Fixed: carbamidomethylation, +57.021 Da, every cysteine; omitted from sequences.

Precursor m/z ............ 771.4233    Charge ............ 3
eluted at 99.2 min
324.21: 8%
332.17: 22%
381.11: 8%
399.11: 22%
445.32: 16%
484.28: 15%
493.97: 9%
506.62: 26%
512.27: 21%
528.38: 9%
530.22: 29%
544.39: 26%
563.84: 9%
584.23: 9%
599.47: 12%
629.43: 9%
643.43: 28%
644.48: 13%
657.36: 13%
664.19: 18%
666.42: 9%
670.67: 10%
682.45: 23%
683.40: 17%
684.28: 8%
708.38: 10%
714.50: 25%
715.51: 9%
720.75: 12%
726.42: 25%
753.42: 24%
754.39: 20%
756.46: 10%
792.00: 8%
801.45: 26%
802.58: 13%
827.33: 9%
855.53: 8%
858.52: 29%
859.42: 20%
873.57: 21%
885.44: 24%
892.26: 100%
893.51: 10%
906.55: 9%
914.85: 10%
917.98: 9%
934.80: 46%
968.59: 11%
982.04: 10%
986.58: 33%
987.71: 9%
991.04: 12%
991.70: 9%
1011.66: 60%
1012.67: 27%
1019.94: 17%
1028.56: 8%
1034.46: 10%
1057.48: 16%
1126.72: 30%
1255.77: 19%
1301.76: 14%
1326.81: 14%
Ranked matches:
  EETGLPVFLAEDPLSAVVIGAGK, very high, 99%
Explained intensity: 63%; Backbone bonds with an ion: 13 of 22; Source protein: Cell shape-determining protein MreB (mreB, A0A7Y4M679); Protein positions: 307-329; Organism: Myxococcus xanthus; Residues the ladder does not order: E1-L5, P6-V7, P13-L14, G20-K23
Fragment annotation:
324.21: 8% = unassigned
332.17: 22% = y4 or a3
381.11: 8% = unassigned
399.11: 22% = unassigned
445.32: 16% = y5
484.28: 15% = unassigned
493.97: 9% = unassigned
506.62: 26% = y11(2+)
512.27: 21% = b5-H2O
528.38: 9% = unassigned
530.22: 29% = b5
544.39: 26% = y6
563.84: 9% = y12(2+)
584.23: 9% = unassigned
599.47: 12% = unassigned
629.43: 9% = unassigned
643.43: 28% = y7
644.48: 13% = y7 iso1
657.36: 13% = unassigned
664.19: 18% = y14(2+)
666.42: 9% = unassigned
670.67: 10% = unassigned
682.45: 23% = unassigned
683.40: 17% = unassigned
684.28: 8% = unassigned
708.38: 10% = b7-H2O
714.50: 25% = y8
715.51: 9% = y8 iso1
720.75: 12% = y15(2+)
726.42: 25% = b7
753.42: 24% = unassigned
754.39: 20% = unassigned
756.46: 10% = b14(2+)
792.00: 8% = unassigned
801.45: 26% = y9
802.58: 13% = y9 iso1
827.33: 9% = unassigned
855.53: 8% = unassigned
858.52: 29% = unassigned
859.42: 20% = unassigned
873.57: 21% = b8
885.44: 24% = unassigned
892.26: 100% = y18(2+)
893.51: 10% = unassigned
906.55: 9% = unassigned
914.85: 10% = unassigned
917.98: 9% = unassigned
934.80: 46% = b18(2+)
968.59: 11% = unassigned
982.04: 10% = b19-H2O(2+)
986.58: 33% = b9
987.71: 9% = b9 iso1
991.04: 12% = b19(2+)
991.70: 9% = unassigned
1011.66: 60% = y11
1012.67: 27% = y11 iso1
1019.94: 17% = unassigned
1028.56: 8% = unassigned
1034.46: 10% = unassigned
1057.48: 16% = unassigned
1126.72: 30% = y12
1255.77: 19% = y13
1301.76: 14% = b12
1326.81: 14% = y14

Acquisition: The sample was obtained from Myxococcus xanthus DK 1622. Experimental condition: strain: DK1622; material: colony cells from interaction zone; medium: CTT agar (1.5%); pairing: wild type with wild type (non-boundary); genotype: wild type. The digestion used trypsin. Acquisition details: instrument LTQ Orbitrap Velos, fragmentation CID. Fragment m/z values are accurate only to about 0.5.